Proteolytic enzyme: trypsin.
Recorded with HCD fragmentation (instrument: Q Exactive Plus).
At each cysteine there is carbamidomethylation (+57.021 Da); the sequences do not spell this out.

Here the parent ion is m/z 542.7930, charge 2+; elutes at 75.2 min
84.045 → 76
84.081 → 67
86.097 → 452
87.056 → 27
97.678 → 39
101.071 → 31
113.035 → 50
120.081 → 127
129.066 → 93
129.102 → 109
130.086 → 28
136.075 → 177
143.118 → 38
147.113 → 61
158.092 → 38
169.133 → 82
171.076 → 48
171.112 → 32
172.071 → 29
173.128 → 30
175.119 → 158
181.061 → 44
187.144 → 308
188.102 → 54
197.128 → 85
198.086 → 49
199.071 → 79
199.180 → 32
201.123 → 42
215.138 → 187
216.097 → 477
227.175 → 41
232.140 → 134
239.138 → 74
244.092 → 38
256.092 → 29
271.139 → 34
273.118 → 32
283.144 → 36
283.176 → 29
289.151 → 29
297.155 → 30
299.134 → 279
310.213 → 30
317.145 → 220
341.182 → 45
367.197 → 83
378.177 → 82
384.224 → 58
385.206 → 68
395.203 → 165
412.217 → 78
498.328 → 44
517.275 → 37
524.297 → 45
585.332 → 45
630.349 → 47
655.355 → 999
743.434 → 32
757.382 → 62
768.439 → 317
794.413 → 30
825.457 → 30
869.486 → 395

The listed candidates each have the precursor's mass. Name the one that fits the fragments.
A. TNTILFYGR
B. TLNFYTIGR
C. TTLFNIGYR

Final answer: A, TNTILFYGR.

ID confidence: 99%
Labelled peaks: y(5) 655.355, b(2) 216.097, imm. L/I 86.097, y(7) 869.486, y(6) 768.439, internal-TI-CO 187.144, b(3)-H2O 299.134, b(3) 317.145, internal-TI 215.138, imm. Y 136.075, y(3) 395.203, y(1) 175.119, y(2) 232.140, imm. F 120.081, internal-TI-H2O 197.128, y(3)-NH3 378.177, b(2)-NH3 199.071, b(4)-H2O 412.217, a(2) 188.102, b(2)-H2O 198.086, internal-IL 227.175, y(1)-NH3 158.092, internal-IL-CO 199.180, a(3) 289.151, imm. N 87.056